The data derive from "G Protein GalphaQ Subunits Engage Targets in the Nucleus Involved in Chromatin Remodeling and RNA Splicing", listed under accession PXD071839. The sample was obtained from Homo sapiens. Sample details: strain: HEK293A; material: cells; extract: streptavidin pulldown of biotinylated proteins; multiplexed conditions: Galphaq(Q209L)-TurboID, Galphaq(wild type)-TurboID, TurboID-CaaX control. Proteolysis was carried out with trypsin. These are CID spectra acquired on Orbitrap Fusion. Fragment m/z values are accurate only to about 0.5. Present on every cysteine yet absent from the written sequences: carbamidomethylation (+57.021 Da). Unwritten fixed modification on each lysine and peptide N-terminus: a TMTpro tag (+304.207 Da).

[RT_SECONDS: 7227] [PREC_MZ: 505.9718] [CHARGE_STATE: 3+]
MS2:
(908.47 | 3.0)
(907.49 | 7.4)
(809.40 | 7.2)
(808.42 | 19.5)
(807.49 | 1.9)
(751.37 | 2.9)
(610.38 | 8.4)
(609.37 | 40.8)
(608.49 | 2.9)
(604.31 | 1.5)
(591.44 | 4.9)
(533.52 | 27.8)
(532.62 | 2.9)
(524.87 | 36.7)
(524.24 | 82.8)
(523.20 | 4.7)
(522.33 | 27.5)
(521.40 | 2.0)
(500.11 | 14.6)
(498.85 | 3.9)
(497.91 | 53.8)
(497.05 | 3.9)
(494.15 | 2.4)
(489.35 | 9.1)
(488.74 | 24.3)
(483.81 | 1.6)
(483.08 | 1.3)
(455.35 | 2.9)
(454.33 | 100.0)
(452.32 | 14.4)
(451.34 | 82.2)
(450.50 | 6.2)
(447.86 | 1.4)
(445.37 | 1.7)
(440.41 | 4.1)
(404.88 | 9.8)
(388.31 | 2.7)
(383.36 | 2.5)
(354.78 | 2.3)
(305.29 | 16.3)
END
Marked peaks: 454.33 = b6²⁺, 524.24 = b8-H2O²⁺, 451.34 = y1, 497.91 = b7²⁺, 609.37 = y3, 533.52 = b8²⁺, 522.33 = y2, 488.74 = b7-H2O²⁺, 808.42 = b5, 305.29 = y3²⁺, 500.11 = parent-H2O³⁺, 452.32 = y1 iso1, 404.88 = b5²⁺, 489.35 = b2, 610.38 = y3 iso1, 907.49 = b6, 809.40 = b5 iso1, 591.44 = y3-H2O, 523.20 = y2 iso1, 908.47 = b6 iso1, 751.37 = b4, 383.36 = y5²⁺, 354.78 = y4²⁺, 604.31 = b3
Potential peptides:
1. LADFGVSAK [very strong, 99%]
Mods: only the fixed ones
Elemental formula: C57[13C]14H116N12[15N]4O19
Monoisotopic mass: 1514.8954 Da
Backbone bonds with an ion: 7 of 8
Residues whose order the peaks leave open: L1-A2